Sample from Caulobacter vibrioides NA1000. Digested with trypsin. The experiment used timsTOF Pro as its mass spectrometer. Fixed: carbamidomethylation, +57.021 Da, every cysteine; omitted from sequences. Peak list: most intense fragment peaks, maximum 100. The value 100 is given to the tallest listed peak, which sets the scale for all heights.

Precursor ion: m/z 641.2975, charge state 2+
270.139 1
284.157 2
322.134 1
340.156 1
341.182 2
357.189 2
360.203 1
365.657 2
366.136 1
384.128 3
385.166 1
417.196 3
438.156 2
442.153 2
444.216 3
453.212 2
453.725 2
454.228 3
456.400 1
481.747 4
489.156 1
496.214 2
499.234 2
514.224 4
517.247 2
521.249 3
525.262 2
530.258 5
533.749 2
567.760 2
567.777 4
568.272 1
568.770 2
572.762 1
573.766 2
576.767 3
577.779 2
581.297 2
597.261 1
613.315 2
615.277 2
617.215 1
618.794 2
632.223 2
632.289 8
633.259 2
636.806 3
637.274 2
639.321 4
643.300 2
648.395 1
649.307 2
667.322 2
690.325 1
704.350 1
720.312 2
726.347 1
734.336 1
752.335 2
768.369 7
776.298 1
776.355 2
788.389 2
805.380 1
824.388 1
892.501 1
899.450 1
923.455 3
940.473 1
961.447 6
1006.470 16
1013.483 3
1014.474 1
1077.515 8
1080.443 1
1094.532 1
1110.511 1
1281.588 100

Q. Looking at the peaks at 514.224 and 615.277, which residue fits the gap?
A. Observed difference: 101.053. Matching residue: threonine (T). Residue mass: 101.048.

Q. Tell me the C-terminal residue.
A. Glutamate, written E.

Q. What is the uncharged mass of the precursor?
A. 1280.580 Da; that is (m/z − 1.00728) times 2.

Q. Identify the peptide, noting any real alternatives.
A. HMDGLLTHTAGE
Conf.: very high, 99%

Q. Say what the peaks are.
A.
384.128 → b3
444.216 → b8-H2O^2
453.212 → b8^2
496.214 → y5-H2O
514.224 → y5
530.258 → b10-H2O^2
567.777 → b11^2
572.762 → y11^2
597.261 → y6-H2O
615.277 → y6
632.289 → precursor-H2O^2
649.307 → b6-H2O
667.322 → b6
768.369 → b7
1006.470 → b9
1013.483 → y10
1077.515 → b10
1281.588 → precursor